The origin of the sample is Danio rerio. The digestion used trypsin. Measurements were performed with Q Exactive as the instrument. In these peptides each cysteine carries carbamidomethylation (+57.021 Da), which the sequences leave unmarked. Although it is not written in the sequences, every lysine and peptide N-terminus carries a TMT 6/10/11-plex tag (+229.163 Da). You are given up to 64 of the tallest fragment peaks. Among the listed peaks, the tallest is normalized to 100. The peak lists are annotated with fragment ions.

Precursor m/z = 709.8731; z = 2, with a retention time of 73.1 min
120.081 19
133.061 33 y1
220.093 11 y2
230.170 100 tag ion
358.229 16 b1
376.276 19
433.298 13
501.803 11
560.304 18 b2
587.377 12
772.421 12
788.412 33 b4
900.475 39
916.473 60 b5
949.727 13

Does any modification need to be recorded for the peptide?
Yes, oxidation on W2.

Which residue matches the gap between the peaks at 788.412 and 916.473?
The interval measures 128.061 and matches glutamine (Q), residue mass 128.059.

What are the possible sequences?
QW[Oxidation]IDQIVASN
Estimated probability: 90%